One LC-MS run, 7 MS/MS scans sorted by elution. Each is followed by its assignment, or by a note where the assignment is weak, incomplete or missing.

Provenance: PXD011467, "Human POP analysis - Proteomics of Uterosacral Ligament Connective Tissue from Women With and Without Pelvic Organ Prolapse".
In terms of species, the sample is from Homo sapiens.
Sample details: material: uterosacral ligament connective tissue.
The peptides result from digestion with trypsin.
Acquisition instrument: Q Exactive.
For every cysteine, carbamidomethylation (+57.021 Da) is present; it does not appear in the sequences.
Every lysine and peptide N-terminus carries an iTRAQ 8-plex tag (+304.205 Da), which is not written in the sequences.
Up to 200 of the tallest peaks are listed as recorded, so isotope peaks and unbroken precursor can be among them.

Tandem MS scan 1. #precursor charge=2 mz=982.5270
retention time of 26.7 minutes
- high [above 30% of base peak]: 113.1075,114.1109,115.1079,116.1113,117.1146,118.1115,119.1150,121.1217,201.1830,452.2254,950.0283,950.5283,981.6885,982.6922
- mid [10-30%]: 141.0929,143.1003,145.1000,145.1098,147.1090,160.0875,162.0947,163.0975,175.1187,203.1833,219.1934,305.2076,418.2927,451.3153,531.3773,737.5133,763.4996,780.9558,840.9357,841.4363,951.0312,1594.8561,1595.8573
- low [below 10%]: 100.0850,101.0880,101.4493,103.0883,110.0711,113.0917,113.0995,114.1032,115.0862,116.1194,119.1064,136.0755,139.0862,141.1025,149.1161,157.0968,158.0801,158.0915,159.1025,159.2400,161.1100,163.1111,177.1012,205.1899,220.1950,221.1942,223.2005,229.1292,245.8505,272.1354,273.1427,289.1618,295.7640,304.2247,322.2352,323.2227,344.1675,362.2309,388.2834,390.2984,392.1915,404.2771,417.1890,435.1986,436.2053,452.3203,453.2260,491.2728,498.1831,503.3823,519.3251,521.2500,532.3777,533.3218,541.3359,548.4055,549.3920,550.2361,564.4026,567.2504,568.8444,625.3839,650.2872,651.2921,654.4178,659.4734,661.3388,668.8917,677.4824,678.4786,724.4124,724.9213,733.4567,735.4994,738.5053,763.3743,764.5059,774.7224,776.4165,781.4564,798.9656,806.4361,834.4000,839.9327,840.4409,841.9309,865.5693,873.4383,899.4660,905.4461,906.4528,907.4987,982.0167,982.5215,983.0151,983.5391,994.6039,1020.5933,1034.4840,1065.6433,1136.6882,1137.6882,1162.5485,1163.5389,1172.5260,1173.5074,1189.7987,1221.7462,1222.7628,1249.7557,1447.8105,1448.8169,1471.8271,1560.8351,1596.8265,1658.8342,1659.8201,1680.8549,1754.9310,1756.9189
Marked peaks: 175.1187 -> y1 +R, 289.1618 -> y2 +N, 452.2254 -> y3 +Y, 567.2504 -> y4 +D, 737.5133 -> b1 +K, 865.5693 -> b2 +Q, 994.6039 -> b3 +E, 1065.6433 -> b4 +A, 1136.6882 -> b5 +A, 568.8444 -> b5^2, 1249.7557 -> b6 +I, 625.3839 -> b6^2, 158.0915 -> y1-17, 272.1354 -> y2-17, 435.1986 -> y3-17, 650.2872 -> y5-64, 763.3743 -> y6-64, 905.4461 -> y8-64, 1034.4840 -> y9-64, 1162.5485 -> y10-64, 950.0283 -> precursor-64^2, 136.0755 -> Y immonium, 113.1075 -> reporter ion, 114.1032 -> reporter ion, 114.1109 -> reporter ion, 115.1079 -> reporter ion, 116.1113 -> reporter ion, 116.1194 -> reporter ion, 117.1146 -> reporter ion, 118.1115 -> reporter ion, 119.1064 -> reporter ion, 119.1150 -> reporter ion, 121.1217 -> reporter ion, 436.2053 -> y3-17 M+1, 453.2260 -> y3 M+1, 651.2921 -> y5-64 M+1, 906.4528 -> y8-64 M+1, 950.5283 -> precursor-64^2 M+1, 951.0312 -> precursor-64^2 M+2, 1137.6882 -> b5 M+1
Proposed peptides:
- KQEAAIM(+15.99)DYNR selected as M+1 (prob. 0.99)
Bond coverage: 10 of 10; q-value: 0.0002; Protein's organism: Homo sapiens; Residues the ladder does not order: none

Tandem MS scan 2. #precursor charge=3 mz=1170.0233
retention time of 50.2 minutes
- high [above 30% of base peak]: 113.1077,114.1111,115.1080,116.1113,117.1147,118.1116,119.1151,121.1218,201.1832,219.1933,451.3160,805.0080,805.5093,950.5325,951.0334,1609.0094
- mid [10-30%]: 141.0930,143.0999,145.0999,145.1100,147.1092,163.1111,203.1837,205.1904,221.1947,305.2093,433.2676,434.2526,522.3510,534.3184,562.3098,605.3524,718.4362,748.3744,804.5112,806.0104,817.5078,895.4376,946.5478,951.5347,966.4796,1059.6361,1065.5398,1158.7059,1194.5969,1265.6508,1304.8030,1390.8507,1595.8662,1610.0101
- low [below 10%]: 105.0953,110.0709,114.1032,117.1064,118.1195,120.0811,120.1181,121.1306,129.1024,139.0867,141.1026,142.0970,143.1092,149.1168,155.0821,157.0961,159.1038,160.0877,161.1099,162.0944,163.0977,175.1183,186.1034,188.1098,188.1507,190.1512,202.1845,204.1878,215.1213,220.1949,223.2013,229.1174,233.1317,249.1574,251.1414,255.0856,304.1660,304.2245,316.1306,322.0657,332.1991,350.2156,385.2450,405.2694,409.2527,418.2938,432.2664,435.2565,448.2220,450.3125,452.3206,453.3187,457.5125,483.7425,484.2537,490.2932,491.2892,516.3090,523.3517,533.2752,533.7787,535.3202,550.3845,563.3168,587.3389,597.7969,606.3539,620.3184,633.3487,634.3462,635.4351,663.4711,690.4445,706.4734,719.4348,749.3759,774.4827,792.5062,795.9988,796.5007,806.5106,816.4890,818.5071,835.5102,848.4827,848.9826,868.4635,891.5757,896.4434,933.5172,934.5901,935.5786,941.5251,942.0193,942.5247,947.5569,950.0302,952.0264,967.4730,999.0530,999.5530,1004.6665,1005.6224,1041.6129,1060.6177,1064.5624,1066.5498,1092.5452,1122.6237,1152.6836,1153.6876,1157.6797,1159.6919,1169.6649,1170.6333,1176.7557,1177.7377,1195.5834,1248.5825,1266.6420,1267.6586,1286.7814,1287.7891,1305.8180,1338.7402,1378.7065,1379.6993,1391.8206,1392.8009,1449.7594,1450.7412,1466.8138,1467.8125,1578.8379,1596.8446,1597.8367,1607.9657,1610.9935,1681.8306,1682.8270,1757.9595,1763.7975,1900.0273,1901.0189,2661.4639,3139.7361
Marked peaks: 451.3160 -> y1 +K, 522.3510 -> y2 +A, 635.4351 -> y3 +L, 706.4734 -> y4 +A, 835.5102 -> y5 +E, 934.5901 -> y6 +V, 1005.6224 -> y7 +A, 1152.6836 -> y8 +F, 1338.7402 -> y10 +AD, 1466.8138 -> y11 +Q, 1595.8662 -> y12 +E, 817.5078 -> y5-18, 409.2527 -> y5-18^2, 1449.7594 -> y11-17, 1578.8379 -> y12-17, 305.2093 -> tag ion, 113.1077 -> reporter ion, 114.1032 -> reporter ion, 114.1111 -> reporter ion, 115.1080 -> reporter ion, 116.1113 -> reporter ion, 117.1064 -> reporter ion, 117.1147 -> reporter ion, 118.1116 -> reporter ion, 118.1195 -> reporter ion, 119.1151 -> reporter ion, 120.1181 -> reporter ion, 121.1218 -> reporter ion, 452.3206 -> y1 M+1, 523.3517 -> y2 M+1, 818.5071 -> y5-18 M+1, 1153.6876 -> y8 M+1, 1467.8125 -> y11 M+1
Proposed peptides:
- DVVQKAQTKEQADFAVEALAK selected as M+2 (prob. 0.85)
Bond coverage: 11 of 20; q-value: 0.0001; Protein's organism: Homo sapiens; Residues the ladder does not order: D1-K9, A12-D13

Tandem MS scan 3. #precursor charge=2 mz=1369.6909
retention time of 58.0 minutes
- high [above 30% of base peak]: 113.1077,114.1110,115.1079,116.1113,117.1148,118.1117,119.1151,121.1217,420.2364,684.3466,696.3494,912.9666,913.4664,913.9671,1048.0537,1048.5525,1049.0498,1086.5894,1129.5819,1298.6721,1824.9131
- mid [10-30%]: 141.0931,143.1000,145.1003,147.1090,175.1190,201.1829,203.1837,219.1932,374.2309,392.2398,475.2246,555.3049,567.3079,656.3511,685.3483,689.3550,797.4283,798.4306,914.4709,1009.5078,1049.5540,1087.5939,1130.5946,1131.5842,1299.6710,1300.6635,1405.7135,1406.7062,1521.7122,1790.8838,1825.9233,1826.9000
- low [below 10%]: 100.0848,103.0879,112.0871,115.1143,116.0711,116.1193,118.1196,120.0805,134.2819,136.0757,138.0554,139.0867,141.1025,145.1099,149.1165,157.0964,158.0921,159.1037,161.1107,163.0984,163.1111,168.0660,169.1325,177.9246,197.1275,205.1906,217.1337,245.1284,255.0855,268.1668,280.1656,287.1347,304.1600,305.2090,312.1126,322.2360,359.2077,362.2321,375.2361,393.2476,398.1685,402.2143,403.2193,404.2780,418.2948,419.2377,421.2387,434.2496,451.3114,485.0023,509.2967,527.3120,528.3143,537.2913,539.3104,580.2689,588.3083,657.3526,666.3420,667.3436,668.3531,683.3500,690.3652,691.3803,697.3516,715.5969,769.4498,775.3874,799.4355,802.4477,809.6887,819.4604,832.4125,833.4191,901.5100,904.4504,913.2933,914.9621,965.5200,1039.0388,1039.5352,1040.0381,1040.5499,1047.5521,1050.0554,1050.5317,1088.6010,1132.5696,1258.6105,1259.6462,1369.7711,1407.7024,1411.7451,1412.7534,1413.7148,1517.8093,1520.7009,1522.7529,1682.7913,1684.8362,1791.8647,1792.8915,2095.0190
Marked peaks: 175.1190 -> y1 +R, 304.1600 -> y2 +E, 475.2246 -> y4 +GN, 588.3083 -> y5 +I, 689.3550 -> y6 +T, 802.4477 -> y7 +I, 901.5100 -> y8 +V, 1086.5894 -> y10 +GQ, 1298.6721 -> y12 +PD, 1411.7451 -> y13 +L, 1790.8838 -> y16 +SYE, 392.2398 -> b1 +S, 1132.5696 -> b18^2, 158.0921 -> y1-17, 287.1347 -> y2-17, 112.0871 -> R-17 immonium, 136.0757 -> Y immonium, 305.2090 -> tag ion, 113.1077 -> reporter ion, 114.1110 -> reporter ion, 115.1079 -> reporter ion, 115.1143 -> reporter ion, 116.1113 -> reporter ion, 116.1193 -> reporter ion, 117.1148 -> reporter ion, 118.1117 -> reporter ion, 118.1196 -> reporter ion, 119.1151 -> reporter ion, 121.1217 -> reporter ion, 1087.5939 -> y10 M+1, 1088.6010 -> y10 M+2, 1299.6710 -> y12 M+1, 1300.6635 -> y12 M+2, 1412.7534 -> y13 M+1
Proposed peptides:
- SSSPERSYELPDGQVITIGNER (prob. 0.98)
Precursor mass error: -5.6 ppm; Bond coverage: 12 of 21; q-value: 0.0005; Protein's organism: Homo sapiens; Cleavage: one end was not made by the enzyme; Residues the ladder does not order: S2-R6, S7-E9, P11-D12, G13-Q14, G19-N20

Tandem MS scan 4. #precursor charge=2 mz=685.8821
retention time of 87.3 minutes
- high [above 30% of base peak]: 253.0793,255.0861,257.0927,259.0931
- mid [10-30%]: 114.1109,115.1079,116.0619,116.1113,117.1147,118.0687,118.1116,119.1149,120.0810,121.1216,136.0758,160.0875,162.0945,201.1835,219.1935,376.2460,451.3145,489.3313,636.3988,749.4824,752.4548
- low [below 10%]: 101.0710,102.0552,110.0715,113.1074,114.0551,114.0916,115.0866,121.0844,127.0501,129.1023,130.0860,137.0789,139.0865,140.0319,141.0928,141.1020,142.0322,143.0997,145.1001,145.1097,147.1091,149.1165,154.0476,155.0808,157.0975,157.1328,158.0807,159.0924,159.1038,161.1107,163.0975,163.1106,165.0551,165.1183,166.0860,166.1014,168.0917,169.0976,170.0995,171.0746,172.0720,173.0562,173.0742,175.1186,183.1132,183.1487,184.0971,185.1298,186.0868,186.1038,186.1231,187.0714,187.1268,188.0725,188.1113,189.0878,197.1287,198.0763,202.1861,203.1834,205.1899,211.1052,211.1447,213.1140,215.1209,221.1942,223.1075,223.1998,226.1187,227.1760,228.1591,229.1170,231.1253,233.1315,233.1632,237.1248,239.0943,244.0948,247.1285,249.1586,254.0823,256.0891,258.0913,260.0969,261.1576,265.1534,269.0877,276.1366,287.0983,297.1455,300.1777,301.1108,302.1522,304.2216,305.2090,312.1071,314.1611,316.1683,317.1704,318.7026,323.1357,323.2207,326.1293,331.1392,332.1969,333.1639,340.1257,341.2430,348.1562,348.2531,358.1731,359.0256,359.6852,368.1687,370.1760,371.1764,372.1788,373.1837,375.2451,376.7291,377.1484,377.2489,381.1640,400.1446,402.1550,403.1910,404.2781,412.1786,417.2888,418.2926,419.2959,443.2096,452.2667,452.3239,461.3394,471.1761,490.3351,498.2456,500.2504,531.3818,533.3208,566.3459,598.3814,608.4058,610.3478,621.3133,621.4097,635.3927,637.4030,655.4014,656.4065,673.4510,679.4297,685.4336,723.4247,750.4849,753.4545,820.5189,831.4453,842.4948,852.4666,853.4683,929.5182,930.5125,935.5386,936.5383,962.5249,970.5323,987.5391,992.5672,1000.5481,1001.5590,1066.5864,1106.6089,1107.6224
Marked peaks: 166.0860 -> y1 +F, 265.1534 -> y2 +V, 376.2460 -> b1 +A, 489.3313 -> b2 +I, 636.3988 -> b3 +F, 749.4824 -> b4 +L, 820.5189 -> b5 +A, 935.5386 -> b6 +D, 992.5672 -> b7 +G, 1106.6089 -> b8 +N, 348.2531 -> a1, 461.3394 -> a2, 608.4058 -> a3, 305.2090 -> tag ion, 113.1074 -> reporter ion, 114.1109 -> reporter ion, 115.1079 -> reporter ion, 116.1113 -> reporter ion, 117.1147 -> reporter ion, 118.1116 -> reporter ion, 119.1149 -> reporter ion, 121.1216 -> reporter ion, 377.2489 -> b1 M+1, 490.3351 -> b2 M+1, 637.4030 -> b3 M+1, 750.4849 -> b4 M+1, 936.5383 -> b6 M+1
Proposed peptides:
- AIFLADGNVF (prob. 0.90)
Precursor mass error: -3.8 ppm; Bond coverage: 9 of 9; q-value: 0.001; Protein's organism: Homo sapiens; Cleavage: one end was not made by the enzyme; Residues the ladder does not order: none

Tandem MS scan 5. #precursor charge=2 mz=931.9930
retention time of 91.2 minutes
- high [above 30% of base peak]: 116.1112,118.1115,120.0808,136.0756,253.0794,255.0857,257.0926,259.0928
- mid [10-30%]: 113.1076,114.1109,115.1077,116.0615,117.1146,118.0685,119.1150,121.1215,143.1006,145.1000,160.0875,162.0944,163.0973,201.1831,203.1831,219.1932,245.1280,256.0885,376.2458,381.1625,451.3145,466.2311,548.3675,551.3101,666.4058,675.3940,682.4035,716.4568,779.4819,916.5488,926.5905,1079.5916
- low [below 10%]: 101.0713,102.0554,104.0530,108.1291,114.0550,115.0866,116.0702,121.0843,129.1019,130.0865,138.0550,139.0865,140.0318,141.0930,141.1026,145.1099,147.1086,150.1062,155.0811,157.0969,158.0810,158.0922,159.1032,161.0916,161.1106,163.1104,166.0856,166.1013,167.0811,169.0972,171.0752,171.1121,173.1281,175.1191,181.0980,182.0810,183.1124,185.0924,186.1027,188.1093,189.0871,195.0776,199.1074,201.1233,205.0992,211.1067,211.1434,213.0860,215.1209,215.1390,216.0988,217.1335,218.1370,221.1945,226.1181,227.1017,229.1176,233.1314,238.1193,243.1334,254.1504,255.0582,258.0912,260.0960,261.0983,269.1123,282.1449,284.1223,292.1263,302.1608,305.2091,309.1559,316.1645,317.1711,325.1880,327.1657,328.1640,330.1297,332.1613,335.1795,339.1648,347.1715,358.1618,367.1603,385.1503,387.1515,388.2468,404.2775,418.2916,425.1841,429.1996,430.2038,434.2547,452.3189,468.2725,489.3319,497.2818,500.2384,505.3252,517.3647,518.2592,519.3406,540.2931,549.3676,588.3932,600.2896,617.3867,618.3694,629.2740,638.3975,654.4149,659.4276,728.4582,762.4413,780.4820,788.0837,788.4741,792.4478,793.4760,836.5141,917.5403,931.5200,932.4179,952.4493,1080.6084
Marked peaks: 182.0810 -> y1 +Y, 269.1123 -> y2 +S, 376.2458 -> b1 +A, 489.3319 -> b2 +L, 618.3694 -> b3 +E, 675.3940 -> b4 +G, 788.4741 -> b5 +L, 916.5488 -> b6 +Q, 1079.5916 -> b7 +Y, 101.0713 -> Q immonium, 102.0554 -> E immonium, 136.0756 -> Y immonium, 305.2091 -> tag ion, 113.1076 -> reporter ion, 114.1109 -> reporter ion, 115.1077 -> reporter ion, 116.1112 -> reporter ion, 117.1146 -> reporter ion, 118.1115 -> reporter ion, 119.1150 -> reporter ion, 121.1215 -> reporter ion
Proposed peptides:
- ALEGLQYPFAVTSY (prob. 0.80)

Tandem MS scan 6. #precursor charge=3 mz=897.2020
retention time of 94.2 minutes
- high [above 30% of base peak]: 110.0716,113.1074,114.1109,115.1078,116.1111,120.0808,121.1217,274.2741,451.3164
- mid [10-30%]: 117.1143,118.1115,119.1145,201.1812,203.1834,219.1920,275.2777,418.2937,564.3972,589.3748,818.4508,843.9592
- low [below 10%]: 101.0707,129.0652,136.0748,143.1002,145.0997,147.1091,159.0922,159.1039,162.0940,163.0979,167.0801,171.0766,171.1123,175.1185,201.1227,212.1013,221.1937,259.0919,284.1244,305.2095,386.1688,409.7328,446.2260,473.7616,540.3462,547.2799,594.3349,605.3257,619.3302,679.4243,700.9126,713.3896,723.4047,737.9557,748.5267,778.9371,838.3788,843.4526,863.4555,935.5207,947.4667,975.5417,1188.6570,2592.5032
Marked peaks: 451.3164 -> y1 +K, 564.3972 -> y2 +L, 748.5267 -> y4 +LA, 818.4508 -> b4, 409.7328 -> b4^2, 473.7616 -> b5^2 +Q, 594.3349 -> b8^2 +LAG, 778.9371 -> b11^2 +LQQ, 843.4526 -> b12^2 +E, 935.5207 -> b14^2 +LA, 101.0707 -> Q immonium, 305.2095 -> tag ion, 113.1074 -> reporter ion, 114.1109 -> reporter ion, 115.1078 -> reporter ion, 116.1111 -> reporter ion, 117.1143 -> reporter ion, 118.1115 -> reporter ion, 119.1145 -> reporter ion, 121.1217 -> reporter ion, 843.9592 -> b12^2 M+1
Proposed peptides:
- RLEDQLAGLQQELAALALK selected as M+1 (prob. 0.99)
Bond coverage: 9 of 18; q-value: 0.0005; Protein's organism: Homo sapiens; Residues the ladder does not order: R1-D4, L6-G8, L9-Q11, L13-A14, L16-A17

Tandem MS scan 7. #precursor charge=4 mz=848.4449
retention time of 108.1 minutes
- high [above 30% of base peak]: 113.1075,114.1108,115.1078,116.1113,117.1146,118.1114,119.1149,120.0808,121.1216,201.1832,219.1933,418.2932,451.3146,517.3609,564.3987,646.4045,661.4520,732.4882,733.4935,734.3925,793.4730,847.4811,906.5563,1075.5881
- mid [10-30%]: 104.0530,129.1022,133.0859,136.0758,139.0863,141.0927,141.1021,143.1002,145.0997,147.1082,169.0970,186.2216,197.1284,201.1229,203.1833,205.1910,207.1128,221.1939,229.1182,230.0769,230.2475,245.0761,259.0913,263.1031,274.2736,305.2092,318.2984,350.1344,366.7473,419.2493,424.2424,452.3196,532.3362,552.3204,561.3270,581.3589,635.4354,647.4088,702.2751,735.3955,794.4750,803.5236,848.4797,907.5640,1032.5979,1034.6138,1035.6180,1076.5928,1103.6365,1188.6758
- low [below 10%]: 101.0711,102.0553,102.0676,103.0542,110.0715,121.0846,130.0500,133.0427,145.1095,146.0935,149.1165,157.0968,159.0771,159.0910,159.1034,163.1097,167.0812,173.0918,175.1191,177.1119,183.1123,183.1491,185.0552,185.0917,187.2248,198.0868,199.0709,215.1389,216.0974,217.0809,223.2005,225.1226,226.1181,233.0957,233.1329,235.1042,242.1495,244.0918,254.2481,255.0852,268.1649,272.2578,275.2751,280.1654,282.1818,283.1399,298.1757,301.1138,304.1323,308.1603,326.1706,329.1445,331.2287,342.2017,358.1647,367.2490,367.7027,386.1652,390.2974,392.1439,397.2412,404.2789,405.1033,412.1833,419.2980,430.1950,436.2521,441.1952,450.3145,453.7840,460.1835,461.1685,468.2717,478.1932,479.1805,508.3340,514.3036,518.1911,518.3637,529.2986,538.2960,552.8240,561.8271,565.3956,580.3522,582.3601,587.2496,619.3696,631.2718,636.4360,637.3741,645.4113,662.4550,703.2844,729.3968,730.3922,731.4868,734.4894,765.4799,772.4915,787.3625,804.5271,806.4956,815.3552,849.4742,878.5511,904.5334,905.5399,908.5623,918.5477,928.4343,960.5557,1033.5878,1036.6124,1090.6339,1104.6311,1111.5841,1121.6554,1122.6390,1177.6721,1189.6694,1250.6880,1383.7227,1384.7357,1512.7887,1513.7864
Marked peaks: 451.3146 -> y1 +K, 564.3987 -> y2 +L, 635.4354 -> y3 +A, 732.4882 -> y4 +P, 366.7473 -> y4^2, 803.5236 -> y5 +A, 918.5477 -> y6 +D, 1032.5979 -> y7 +N, 1188.6758 -> y9 +GV, 418.2932 -> b1 +I, 517.3609 -> b2 +V, 646.4045 -> b3 +E, 793.4730 -> b4 +F, 906.5563 -> b5 +L, 1034.6138 -> b6 +Q, 1121.6554 -> b7 +S, 1383.7227 -> b9 +FD, 1512.7887 -> b10 +E, 1103.6365 -> b7-18, 1250.6880 -> b8-18, 390.2974 -> a1, 765.4799 -> a4, 230.0769 -> int. GDG, 282.1818 -> int. PAL, 301.1138 -> int. NDA, 304.1323 -> int. TAM, 329.1445 -> int. VND, 350.1344 -> int. SFD, 386.1652 -> int. DGVN, 392.1439 -> int. FDE, 478.1932 -> int. QSFD, 101.0711 -> Q immonium, 102.0553 -> E immonium, 104.0530 -> M immonium, 305.2092 -> tag ion, 113.1075 -> reporter ion, 114.1108 -> reporter ion, 115.1078 -> reporter ion, 116.1113 -> reporter ion, 117.1146 -> reporter ion, 118.1114 -> reporter ion, 119.1149 -> reporter ion, 121.1216 -> reporter ion, 367.2490 -> y4^2 M+1, 419.2980 -> b1 M+1, 452.3196 -> y1 M+1, 518.3637 -> b2 M+1, 636.4360 -> y3 M+1, 647.4088 -> b3 M+1, 733.4935 -> y4 M+1, 794.4750 -> b4 M+1, 804.5271 -> y5 M+1, 907.5640 -> b5 M+1, 908.5623 -> b5 M+2, 1035.6180 -> b6 M+1, 1036.6124 -> b6 M+2, 1104.6311 -> b7-18 M+1, 1189.6694 -> y9 M+1, 1384.7357 -> b9 M+1, 1513.7864 -> b10 M+1
Proposed peptides:
- IVEFLQSFDEITAMTGDGVNDAPALK selected as M+1 (prob. 0.95)
Bond coverage: 17 of 25; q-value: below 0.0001; Protein's organism: Homo sapiens; Residues the ladder does not order: F8-D9, I11-D17, G18-V19